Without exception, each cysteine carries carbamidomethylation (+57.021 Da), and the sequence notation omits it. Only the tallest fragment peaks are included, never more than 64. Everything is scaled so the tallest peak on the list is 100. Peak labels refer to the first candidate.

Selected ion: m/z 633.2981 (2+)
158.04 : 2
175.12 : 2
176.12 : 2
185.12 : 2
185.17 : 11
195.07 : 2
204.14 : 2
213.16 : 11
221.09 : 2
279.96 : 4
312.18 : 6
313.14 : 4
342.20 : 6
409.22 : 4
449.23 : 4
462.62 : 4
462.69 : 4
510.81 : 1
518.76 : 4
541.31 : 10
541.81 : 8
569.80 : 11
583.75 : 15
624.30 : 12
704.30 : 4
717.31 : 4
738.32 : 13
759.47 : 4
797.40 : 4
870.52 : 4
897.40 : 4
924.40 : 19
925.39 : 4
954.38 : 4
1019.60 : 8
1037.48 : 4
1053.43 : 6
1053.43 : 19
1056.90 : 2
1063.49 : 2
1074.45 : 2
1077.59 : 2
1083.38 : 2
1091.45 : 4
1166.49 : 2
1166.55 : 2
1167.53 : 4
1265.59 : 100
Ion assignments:
175.12 → y1
185.17 → a2
213.16 → b2
312.18 → y2
342.20 → b3
449.23 → y3
462.69 → y6++
583.75 → y8++
624.30 → parent-H2O++
738.32 → y5
924.40 → y6
1053.43 → y7
1265.59 → parent
Candidate: VLEWCEHHR
How sure: 0.99
Modifications: only the fixed ones
Bond coverage: 7 of 8
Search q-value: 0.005
Precursor neutral mass: 1264.582 Da
Order taken from the database: C5-E6

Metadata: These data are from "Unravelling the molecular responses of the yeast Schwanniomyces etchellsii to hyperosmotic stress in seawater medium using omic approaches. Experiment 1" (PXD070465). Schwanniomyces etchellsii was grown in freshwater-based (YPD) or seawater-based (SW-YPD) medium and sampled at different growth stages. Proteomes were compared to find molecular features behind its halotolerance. The sample: organism: Schwanniomyces etchellsii; strain: CECT 11406; material: yeast cells. The peptides result from digestion with trypsin. Instrument of acquisition: TripleTOF 6600+.